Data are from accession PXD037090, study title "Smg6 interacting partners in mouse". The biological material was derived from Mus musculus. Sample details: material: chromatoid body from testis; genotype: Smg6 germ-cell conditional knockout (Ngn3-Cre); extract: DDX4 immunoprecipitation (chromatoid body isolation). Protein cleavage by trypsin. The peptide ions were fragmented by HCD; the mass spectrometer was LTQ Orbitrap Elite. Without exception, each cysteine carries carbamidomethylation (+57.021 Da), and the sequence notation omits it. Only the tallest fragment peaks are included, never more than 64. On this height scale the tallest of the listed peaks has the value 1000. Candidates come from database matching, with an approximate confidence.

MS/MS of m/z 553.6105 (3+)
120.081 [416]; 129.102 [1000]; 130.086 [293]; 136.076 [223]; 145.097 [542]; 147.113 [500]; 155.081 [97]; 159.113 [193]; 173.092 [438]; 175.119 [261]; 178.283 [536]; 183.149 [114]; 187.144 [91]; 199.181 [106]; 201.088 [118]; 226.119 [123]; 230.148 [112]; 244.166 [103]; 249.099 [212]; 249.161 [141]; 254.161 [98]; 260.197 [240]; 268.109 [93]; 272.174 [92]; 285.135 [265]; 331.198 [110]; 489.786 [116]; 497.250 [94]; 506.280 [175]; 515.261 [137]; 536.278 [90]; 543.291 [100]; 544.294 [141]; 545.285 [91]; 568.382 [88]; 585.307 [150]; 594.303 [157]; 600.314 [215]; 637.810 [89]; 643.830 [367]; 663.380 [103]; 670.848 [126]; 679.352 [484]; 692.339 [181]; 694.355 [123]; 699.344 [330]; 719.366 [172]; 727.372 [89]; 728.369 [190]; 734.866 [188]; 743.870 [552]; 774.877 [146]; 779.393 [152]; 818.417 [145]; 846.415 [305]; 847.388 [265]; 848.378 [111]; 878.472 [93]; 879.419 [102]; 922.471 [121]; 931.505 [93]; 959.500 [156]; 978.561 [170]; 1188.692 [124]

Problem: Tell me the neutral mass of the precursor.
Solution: A neutral mass of 1657.810 Da follows from (m/z − 1.00728) × 3.

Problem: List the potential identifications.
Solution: TAEASGLYTYSSRPR
Confidence: 99%

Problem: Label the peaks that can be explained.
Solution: imm Y 136.076 | a2 145.097 | b2-H2O 155.081 | b2 173.092 | y1 175.119 | y2-H2O 254.161 | y2 272.174 | y8++ 515.261 | y5-NH3 585.307 | y10++ 600.314 | y11++ 643.830 | y12++ 679.352 | y13-H2O++ 734.866 | y13++ 743.870 | y14++ 779.393

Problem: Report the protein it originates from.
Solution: Radial spoke head protein 3 homolog A (Rsph3a, Q3UFY4), residues 135 to 149; it is shared, with other genes numbering 1.

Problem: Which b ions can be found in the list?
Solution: b2.

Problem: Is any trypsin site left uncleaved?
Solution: No missed cleavages.

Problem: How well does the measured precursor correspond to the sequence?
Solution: The theoretical value, m/z 553.6093, yields a relative error of +2.2 ppm.